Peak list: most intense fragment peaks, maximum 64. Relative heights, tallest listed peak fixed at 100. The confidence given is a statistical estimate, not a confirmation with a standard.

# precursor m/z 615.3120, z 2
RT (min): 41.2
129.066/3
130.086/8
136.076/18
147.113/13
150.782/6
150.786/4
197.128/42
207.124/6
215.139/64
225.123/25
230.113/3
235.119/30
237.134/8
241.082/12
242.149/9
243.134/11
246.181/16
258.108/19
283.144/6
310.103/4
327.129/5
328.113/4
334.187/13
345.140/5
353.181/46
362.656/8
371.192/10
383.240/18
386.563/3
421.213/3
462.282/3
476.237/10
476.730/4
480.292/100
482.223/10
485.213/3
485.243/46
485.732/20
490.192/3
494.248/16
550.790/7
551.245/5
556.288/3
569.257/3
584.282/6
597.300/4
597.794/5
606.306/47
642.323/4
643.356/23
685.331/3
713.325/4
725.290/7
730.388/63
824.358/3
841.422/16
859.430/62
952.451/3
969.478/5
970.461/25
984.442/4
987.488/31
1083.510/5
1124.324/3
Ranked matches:
1) ELQESYPHVK 0.99
Modifications: none
Molecular formula: C55H84N14O18
Calculated mass: 1228.6088 Da
Precursor error: +0.5 ppm
Share of listed intensity explained: 83%
Source protein: Uncharacterized protein (CHLRE_05g233050v5, A8JG73)
Observed mass: 1228.609 Da
Residues the ladder does not order: none
Explained peaks:
129.066/3 "?"
130.086/8 "y1-NH3"
136.076/18 "Imm-Y"
147.113/13 "y1"
150.782/6 "?"
150.786/4 "?"
197.128/42 "?"
207.124/6 "PH-CO internal"
215.139/64 "a2"
225.123/25 "b2-H2O"
230.113/3 "QE-CO internal"
235.119/30 "PH internal"
237.134/8 "HV internal"
241.082/12 "?"
242.149/9 "LQ internal"
243.134/11 "b2"
246.181/16 "y2"
258.108/19 "QE internal"
283.144/6 "?"
310.103/4 "?"
327.129/5 "QES-H2O internal"
328.113/4 "?"
334.187/13 "PHV internal"
345.140/5 "QES internal"
353.181/46 "b3-H2O"
362.656/8 "?"
371.192/10 "b3"
383.240/18 "y3"
386.563/3 "?"
421.213/3 "y7-H2O++"
462.282/3 "y4-H2O"
476.237/10 "?"
476.730/4 "?"
480.292/100 "y4"
482.223/10 "b4-H2O"
485.213/3 "SYPH internal"
485.243/46 "y8-H2O++"
485.732/20 "y8-NH3++"
490.192/3 "?"
494.248/16 "y8++"
550.790/7 "y9++"
551.245/5 "?"
556.288/3 "?"
569.257/3 "b5-H2O"
584.282/6 "?"
597.300/4 "?"
597.794/5 "?"
606.306/47 "parent-H2O++"
642.323/4 "?"
643.356/23 "y5"
685.331/3 "?"
713.325/4 "?"
725.290/7 "?"
730.388/63 "y6"
824.358/3 "?"
841.422/16 "y7-H2O"
859.430/62 "y7"
952.451/3 "?"
969.478/5 "y8-H2O"
970.461/25 "y8-NH3"
984.442/4 "b8"
987.488/31 "y8"
1083.510/5 "b9"
1124.324/3 "?"

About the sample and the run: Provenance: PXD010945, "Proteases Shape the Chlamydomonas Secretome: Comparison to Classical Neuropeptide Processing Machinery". The sample material stems from Chlamydomonas reinhardtii. The sample: material: soluble secretome of mating gametes; extract: SDS-PAGE gel slice, tryptic digest. Peptides were produced with trypsin as the protease. The mass spectrometer was Orbitrap Fusion.